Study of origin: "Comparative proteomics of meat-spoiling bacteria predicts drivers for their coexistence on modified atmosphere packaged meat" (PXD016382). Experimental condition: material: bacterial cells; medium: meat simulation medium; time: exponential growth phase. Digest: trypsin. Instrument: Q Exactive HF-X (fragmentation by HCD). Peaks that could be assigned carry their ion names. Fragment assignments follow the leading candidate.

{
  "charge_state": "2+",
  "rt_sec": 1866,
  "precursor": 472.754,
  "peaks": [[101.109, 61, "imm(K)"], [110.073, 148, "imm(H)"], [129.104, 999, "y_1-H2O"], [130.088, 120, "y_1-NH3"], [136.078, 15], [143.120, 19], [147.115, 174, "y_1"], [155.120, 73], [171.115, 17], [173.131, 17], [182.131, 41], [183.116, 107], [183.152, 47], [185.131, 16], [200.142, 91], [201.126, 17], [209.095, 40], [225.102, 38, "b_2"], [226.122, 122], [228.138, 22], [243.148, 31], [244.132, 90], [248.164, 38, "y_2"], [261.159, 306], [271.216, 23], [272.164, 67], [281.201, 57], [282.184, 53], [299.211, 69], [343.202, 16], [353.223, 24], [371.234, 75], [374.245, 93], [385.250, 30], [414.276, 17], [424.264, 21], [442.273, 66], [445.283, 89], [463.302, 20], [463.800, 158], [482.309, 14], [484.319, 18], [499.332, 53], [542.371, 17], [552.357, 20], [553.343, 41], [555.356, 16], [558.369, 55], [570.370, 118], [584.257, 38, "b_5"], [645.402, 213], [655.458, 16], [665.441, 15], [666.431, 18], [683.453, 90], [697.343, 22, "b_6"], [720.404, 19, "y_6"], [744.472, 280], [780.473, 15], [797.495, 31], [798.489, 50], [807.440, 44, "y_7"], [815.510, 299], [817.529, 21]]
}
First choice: HSMVELTK
P(correct): 90%
Mods: none | Theoretical neutral mass: 943.4797 Da | Bond coverage: 5 of 7 | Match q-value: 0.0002 | Neutral mass: 943.493 Da
Apparently also in the isolation window: KAVSLAINK/2 at m/z 472.31, with b_2 200.142, y_2 261.159, b_3 299.211, y_3 374.245, y_4 445.283, b_5 499.332, y_5 558.369, b_6 570.370, y_6 645.402, b_7 683.453, y_7 744.472, b_8 797.495, y_8 815.510